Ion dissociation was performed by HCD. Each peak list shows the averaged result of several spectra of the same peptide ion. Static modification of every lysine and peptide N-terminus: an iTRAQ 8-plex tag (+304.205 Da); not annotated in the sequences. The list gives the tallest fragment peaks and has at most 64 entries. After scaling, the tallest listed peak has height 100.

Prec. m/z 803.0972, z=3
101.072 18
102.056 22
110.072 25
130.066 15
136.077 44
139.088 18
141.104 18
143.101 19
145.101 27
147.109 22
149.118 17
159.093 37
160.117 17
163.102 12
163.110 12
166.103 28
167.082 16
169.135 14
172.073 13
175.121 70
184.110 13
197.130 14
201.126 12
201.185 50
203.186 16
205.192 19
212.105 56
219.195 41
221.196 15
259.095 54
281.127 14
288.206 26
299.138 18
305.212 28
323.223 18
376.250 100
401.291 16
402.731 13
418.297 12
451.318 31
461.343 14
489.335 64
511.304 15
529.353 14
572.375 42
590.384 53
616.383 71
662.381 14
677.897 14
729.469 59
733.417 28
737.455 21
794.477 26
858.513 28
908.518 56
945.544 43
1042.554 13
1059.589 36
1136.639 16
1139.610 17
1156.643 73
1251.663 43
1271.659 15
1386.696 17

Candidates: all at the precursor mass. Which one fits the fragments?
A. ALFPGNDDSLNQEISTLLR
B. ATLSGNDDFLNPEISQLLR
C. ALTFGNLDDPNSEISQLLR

Choose C, ALTFGNLDDPNSEISQLLR. Series b and y, matched ions: 5 for A, 9 for B and 20 for C.

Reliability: 0.99
Assignments:
175.121	y1
288.206	y2
401.291	y3
529.353	y4
616.383	y5
729.469	y6
858.513	y7
945.544	y8
1059.589	y9
1156.643	y10
1271.659	y11
1386.696	y12
376.250	b1
489.335	b2
590.384	b3
737.455	b4
794.477	b5
908.518	b6
1136.639	b8
1251.663	b9
1042.554	y9-17
1139.610	y10-17
572.375	b3-18
461.343	a2
172.073	int. GN
184.110	int. PN-28
201.126	int. IS
212.105	int. PN
281.127	int. PNS-18
299.138	int. PNS
101.072	Q immonium
102.056	E immonium
305.212	cleaved tag